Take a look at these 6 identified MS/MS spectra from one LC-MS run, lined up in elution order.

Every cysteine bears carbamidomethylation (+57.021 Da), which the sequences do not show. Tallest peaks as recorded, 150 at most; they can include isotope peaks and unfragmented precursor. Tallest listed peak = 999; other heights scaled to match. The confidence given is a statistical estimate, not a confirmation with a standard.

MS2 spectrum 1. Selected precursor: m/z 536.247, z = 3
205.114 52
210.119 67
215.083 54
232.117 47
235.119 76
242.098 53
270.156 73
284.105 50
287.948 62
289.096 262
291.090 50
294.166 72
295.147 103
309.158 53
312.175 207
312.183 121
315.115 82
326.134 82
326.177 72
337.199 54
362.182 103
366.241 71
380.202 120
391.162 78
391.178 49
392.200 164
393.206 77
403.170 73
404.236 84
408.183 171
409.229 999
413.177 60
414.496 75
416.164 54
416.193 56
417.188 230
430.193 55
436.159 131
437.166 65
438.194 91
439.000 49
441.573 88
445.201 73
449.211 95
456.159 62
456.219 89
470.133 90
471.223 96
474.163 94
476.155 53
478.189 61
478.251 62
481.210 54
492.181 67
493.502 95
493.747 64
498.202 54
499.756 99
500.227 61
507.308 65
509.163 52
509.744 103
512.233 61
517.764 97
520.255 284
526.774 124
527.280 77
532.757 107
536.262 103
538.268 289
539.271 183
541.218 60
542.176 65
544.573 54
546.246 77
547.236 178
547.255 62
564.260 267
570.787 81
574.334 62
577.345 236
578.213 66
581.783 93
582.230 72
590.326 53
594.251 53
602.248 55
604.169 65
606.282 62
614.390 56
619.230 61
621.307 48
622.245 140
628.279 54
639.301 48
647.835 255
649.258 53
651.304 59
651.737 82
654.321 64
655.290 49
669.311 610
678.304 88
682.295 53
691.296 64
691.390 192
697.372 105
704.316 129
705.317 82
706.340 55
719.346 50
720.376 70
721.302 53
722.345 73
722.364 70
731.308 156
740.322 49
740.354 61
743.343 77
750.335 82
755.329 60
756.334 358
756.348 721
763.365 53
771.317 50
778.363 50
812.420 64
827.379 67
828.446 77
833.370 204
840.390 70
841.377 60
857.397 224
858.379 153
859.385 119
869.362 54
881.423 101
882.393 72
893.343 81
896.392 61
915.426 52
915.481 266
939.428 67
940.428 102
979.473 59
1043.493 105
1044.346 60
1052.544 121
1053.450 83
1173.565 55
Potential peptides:
- KCQFWTSMEPHR (confidence 99%)
Modifications: only the fixed ones
Intensity explained: 35%
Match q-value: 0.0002
Precursor neutral mass: 1605.719 Da
Peak annotations: y2 (312.18), y3 (409.23), y4 (538.27), y5 (669.31), y6 (756.35), y7 (857.40), y8 (1043.49), b3 (417.19), b4 (564.26), b5 (750.34), y2-H2O (294.17), y2-NH3 (295.15), y3-NH3 (392.20), y4-H2O (520.26), y5-H2O (651.30), y11-NH3++ (731.31), b4-H2O (546.25), b4-NH3 (547.24), b6-H2O (833.37), a4 (536.26), a5 (722.35), CQFW internal (622.25), y3-NH3 13C (393.21), y4 13C (539.27)

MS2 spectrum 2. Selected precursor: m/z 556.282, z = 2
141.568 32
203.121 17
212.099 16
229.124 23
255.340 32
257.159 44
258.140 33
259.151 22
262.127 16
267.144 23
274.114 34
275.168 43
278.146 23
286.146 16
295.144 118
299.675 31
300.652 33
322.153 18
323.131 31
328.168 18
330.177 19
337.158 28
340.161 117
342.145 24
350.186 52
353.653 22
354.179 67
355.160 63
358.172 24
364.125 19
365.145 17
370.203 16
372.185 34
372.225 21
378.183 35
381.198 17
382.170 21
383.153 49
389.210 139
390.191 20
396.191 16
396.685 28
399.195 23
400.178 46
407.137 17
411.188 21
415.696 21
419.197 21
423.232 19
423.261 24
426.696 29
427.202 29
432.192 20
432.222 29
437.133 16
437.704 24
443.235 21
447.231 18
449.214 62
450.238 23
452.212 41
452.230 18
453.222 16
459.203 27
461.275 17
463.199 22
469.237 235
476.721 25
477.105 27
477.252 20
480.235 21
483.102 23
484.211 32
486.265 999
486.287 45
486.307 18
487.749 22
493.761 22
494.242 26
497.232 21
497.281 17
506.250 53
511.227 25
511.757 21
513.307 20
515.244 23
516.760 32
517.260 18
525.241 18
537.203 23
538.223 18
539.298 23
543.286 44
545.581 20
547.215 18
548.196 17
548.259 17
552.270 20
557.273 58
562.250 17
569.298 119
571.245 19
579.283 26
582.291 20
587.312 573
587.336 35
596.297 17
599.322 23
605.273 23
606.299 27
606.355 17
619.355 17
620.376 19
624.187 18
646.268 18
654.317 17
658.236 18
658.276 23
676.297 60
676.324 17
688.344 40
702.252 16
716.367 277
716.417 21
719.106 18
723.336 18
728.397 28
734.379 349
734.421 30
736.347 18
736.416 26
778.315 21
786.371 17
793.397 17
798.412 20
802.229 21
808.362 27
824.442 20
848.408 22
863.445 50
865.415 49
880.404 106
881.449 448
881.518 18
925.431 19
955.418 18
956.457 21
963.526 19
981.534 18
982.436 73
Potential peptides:
- MVFFTPNQK (confidence 99%)
Modifications: none
Intensity explained: 53%
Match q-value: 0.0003
Precursor neutral mass: 1110.549 Da
Peak annotations: y2 (275.17), y3 (389.21), y4 (486.27), y5 (587.31), y6 (734.38), y7 (881.45), b3 (378.18), y2-H2O (257.16), y2-NH3 (258.14), y3-NH3 (372.19), y4-NH3 (469.24), y5-H2O (569.30), y6-H2O (716.37), y7-H2O (863.45), y7-H2O++ (432.22), a2 (203.12), a3 (350.19), FF internal (295.14), PNQ internal (340.16), FFT internal (396.19)

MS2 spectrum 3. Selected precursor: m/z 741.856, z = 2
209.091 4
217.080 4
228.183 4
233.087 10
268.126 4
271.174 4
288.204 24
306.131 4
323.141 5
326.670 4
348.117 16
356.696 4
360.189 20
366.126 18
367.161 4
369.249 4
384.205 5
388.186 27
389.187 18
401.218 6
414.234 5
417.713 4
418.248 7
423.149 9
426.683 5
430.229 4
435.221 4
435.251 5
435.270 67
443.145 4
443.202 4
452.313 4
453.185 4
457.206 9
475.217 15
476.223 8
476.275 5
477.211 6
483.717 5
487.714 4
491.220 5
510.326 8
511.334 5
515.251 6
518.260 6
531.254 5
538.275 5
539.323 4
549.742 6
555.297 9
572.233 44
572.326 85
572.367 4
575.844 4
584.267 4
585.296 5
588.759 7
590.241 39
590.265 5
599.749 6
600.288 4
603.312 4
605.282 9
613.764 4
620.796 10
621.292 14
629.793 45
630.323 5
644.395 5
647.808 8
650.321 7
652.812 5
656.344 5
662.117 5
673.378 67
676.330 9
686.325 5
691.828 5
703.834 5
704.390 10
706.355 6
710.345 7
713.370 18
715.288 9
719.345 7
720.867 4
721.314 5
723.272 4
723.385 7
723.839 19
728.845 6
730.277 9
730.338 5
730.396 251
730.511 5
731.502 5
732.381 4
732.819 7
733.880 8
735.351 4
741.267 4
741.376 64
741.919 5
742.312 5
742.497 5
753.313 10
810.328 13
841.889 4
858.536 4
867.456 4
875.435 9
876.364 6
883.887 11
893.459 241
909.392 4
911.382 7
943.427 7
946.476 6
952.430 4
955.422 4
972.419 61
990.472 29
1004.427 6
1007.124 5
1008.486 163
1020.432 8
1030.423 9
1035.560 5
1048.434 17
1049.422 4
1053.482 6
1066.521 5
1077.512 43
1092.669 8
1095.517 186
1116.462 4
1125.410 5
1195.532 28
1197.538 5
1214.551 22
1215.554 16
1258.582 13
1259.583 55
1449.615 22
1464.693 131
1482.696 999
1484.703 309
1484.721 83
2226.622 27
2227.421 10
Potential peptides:
- [-17.0265]-QLYSDYGTHFIR (confidence 99%)
Modifications: cyclisation to pyroglutamate on the N-terminus
Intensity explained: 64%
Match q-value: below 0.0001
Precursor neutral mass: 1481.697 Da
Peak annotations: y2 (288.20), y3 (435.27), y4 (572.33), y5 (673.38), y6 (730.40), y7 (893.46), y8 (1008.49), y9 (1095.52), y10 (1258.58), y10++ (629.79), b3 (388.19), b4 (475.22), b5 (590.24), b6 (753.31), b7 (810.33), b8 (911.38), b9 (1048.43), y2-NH3 (271.17), y3-NH3 (418.25), y4-NH3 (555.30), y5-NH3 (656.34), y6-NH3 (713.37), y6-H2O++ (356.70), y8-H2O (990.47), y9-H2O (1077.51), b4-H2O (457.21), b5-H2O (572.23), b9-H2O (1030.42), a3 (360.19), a9 (1020.43), parent (1482.70), YSD-H2O internal (348.12), YSD internal (366.13), SDYG internal (423.15), GTHF internal (443.20), b4 13C (476.22)

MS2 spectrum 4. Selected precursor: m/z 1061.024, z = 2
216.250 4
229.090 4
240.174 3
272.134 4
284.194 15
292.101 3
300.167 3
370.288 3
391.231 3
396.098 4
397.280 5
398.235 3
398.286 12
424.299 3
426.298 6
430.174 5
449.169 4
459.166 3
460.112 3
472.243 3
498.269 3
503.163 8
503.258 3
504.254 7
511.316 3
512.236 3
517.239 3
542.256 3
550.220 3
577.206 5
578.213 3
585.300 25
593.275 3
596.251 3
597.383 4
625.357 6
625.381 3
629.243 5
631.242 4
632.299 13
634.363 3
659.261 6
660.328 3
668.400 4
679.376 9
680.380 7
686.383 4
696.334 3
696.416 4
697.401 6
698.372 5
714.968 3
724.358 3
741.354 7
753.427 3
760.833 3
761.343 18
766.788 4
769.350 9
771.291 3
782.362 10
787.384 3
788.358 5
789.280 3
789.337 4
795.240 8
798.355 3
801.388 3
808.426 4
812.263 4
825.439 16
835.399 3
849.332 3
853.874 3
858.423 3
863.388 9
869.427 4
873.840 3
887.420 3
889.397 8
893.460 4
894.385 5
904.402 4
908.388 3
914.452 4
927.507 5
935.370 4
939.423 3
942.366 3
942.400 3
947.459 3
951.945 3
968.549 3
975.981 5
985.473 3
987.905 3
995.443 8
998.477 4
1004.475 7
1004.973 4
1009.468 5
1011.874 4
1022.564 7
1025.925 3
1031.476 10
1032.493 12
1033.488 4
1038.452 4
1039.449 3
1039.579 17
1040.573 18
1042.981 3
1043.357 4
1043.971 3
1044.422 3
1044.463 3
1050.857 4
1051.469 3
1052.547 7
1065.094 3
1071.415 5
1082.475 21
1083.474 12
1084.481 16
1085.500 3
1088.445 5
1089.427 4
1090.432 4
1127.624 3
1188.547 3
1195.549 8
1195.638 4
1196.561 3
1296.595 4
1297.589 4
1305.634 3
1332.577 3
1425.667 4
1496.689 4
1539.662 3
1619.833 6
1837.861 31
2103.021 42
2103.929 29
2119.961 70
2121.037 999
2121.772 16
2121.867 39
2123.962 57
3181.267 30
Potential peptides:
- LGLIGGNAETISSFEEGGVDR (confidence 90%)
Modifications: none
Intensity explained: 62%
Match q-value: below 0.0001
Precursor neutral mass: 2120.033 Da
Peak annotations: y5 (503.26), y6 (632.30), y7 (761.34), y9 (995.44), y10 (1082.48), y11 (1195.55), y12 (1296.60), y13 (1425.67), y14 (1496.69), y18 (1837.86), y19++ (975.98), y20++ (1004.48), b3 (284.19), b4 (397.28), b6 (511.32), b9 (825.44), b11 (1039.58), y2-H2O (272.13), y17-H2O++ (853.87), b8-NH3 (679.38), b9-NH3 (808.43), b11-NH3 (1022.56), b13-H2O (1195.64), parent (2121.04), b8-NH3 13C (680.38), y20++ 13C (1004.97), y10 13C (1083.47), y10 13C2 (1084.48), y11 13C (1196.56), y12 13C (1297.59)

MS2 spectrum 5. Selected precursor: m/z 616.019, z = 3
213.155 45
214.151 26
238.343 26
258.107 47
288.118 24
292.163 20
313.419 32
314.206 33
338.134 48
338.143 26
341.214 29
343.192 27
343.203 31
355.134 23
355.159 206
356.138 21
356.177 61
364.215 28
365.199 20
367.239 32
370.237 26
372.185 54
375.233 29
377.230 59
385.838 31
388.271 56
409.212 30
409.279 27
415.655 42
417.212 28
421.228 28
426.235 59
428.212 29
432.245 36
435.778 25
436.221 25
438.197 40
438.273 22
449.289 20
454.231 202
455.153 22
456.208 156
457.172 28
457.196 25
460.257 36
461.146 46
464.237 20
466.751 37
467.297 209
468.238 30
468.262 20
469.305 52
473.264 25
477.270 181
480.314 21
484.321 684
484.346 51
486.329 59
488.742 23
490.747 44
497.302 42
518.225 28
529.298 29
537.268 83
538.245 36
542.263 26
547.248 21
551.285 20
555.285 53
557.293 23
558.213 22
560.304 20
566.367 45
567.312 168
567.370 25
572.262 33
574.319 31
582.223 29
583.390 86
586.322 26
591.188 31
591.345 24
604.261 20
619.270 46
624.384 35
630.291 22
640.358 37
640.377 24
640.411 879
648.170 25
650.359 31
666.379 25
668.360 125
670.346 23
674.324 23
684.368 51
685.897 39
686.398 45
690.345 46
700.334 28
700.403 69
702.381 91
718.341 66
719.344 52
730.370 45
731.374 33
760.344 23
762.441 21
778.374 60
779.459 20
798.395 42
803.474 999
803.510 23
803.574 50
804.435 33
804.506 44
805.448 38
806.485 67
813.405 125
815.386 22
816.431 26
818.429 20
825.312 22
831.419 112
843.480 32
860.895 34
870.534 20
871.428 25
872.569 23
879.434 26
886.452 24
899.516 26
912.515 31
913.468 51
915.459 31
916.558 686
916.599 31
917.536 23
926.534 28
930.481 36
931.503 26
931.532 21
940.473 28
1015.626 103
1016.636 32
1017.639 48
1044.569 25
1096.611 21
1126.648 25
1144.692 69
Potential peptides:
- LVYTPQEVLYGVPIVR (confidence 99%)
Modifications: none
Intensity explained: 57%
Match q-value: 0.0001
Precursor neutral mass: 1845.035 Da
Peak annotations: y4 (484.32), y5 (583.39), y6 (640.41), y7 (803.47), y8 (916.56), y9 (1015.63), b2 (213.16), b4 (477.27), b5 (574.32), b6 (702.38), b7 (831.42), b8 (930.48), y3-NH3 (370.24), y4-NH3 (467.30), y5-NH3 (566.37), y10-H2O (1126.65), b6-H2O (684.37), b7-H2O (813.41), b8-NH3 (913.47), QE internal (258.11), PQE internal (355.16), VPIV internal (409.28), YGVP internal (417.21), PQEV internal (454.23), TPQE internal (456.21), PQEVL internal (567.31), PQEVLY internal (730.37), y5-NH3 13C (567.37), PQEVLY internal 13C (731.37), y9 13C (1016.64)

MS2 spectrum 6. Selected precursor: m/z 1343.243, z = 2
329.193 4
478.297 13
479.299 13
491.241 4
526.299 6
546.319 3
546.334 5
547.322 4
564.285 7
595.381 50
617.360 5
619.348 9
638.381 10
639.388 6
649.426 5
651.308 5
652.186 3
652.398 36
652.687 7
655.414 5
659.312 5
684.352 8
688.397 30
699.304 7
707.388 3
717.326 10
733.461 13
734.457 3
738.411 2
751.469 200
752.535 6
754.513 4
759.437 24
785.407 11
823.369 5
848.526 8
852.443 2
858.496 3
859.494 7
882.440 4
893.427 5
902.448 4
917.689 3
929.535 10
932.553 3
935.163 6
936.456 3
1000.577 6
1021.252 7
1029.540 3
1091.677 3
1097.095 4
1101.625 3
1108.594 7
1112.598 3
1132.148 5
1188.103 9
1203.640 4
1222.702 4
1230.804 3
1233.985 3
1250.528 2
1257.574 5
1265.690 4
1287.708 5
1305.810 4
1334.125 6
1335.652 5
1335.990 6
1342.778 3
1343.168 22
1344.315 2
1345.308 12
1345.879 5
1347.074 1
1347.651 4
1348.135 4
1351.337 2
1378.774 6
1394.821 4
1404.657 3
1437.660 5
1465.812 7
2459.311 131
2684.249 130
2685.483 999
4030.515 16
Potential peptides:
- ILPTAVGVPMELSLYTAAVAAASVNVK (confidence 90%)
Modifications: none
Intensity explained: 75%
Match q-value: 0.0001
Precursor neutral mass: 2684.471 Da
Peak annotations: y5 (546.32), y6 (617.36), y7 (688.40), y8 (759.44), y9 (858.50), y10 (929.54), y11 (1000.58), y12 (1101.63), y25 (2459.31), b6 (595.38), b7 (652.40), b8 (751.47), b9 (848.53), b11 (1108.59), b5-H2O (478.30), b8-H2O (733.46), parent (2685.48)

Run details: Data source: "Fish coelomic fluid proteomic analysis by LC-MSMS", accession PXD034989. The protein sample was treated with trypsin for digestion. MS/MS acquired on timsTOF Pro.